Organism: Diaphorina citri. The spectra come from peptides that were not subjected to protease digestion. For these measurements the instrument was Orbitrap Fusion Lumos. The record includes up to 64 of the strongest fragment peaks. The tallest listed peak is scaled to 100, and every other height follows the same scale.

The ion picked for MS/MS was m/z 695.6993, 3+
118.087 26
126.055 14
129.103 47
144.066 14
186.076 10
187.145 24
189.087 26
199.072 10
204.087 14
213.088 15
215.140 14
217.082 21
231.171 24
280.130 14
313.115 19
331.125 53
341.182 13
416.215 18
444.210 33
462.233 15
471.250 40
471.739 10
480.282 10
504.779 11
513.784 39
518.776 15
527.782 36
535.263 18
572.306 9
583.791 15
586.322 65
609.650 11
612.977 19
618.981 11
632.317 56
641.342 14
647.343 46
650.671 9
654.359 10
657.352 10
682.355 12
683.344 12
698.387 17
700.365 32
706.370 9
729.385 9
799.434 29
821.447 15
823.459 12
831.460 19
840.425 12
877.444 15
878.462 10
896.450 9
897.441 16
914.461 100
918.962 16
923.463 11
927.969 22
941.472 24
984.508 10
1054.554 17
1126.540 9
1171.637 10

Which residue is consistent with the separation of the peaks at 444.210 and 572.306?
The interval measures 128.096 and matches lysine (K), residue mass 128.095.

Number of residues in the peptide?
19 amino acid residues.

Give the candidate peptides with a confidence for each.
DTNLKQVDPDKGQKGETIV (prob. 99%)

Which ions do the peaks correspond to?
y1 118.087, y2 231.171, y8 831.460, y9^2 480.282, y11 1171.637, y11^2 586.322, y15^2 821.447, b2 217.082, b3 331.125, b4 444.210, b5 572.306, b6 700.365, b7 799.434, b8 914.461, b10 1126.540, b16^2 877.444, b17^2 927.969, b18^2 984.508, b2-18 199.072, b3-18 313.115, b6-18 682.355, b6-17 683.344, b8-18 896.450, b8-17 897.441, b17-18^2 918.962, a2 189.087, a4 416.215, internal TI-28 187.145, internal DP 213.088, internal TI 215.140, internal PDK 341.182, internal PDKGQK 654.359